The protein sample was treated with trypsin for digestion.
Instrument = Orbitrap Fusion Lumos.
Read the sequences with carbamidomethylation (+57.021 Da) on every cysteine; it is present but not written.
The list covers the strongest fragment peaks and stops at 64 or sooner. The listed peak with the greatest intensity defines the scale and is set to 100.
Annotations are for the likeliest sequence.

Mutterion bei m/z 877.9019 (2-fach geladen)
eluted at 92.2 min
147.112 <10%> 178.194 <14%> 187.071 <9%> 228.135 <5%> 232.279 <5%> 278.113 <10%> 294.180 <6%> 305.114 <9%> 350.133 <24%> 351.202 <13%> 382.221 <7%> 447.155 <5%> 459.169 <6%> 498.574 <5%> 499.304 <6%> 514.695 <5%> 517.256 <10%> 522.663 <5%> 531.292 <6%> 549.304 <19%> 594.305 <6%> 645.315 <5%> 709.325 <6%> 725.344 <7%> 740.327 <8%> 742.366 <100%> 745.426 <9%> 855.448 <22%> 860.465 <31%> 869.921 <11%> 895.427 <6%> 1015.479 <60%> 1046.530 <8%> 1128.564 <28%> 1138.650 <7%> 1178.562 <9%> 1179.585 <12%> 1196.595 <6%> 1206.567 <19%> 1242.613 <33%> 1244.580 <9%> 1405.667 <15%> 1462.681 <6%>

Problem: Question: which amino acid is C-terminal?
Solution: Methionine (M).

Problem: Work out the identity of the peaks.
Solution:
y6 742.366
y8 1015.479
y10 1242.613
y9 1128.564
b3 350.133
y7 855.448
y11 1405.667
y4 517.256
internal-YN 278.113
b2 187.071
b6 740.327
internal-PQR 382.221
y6-NH3 725.344
internal-NL 228.135
y5 645.315

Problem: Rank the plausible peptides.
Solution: DAYYNLCLPQRPNM, probability 0.99

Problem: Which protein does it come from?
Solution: Ufm1-specific protease 2 (UFSP2, Q9NUQ7), residues 455 to 468.

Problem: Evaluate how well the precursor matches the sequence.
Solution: The deviation from the calculated m/z of 877.9031 is -1.3 ppm.

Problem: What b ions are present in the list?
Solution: b2, b3 and b6.

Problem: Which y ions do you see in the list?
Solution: y4, y5, y6, y7, y8, y9, y10 and y11.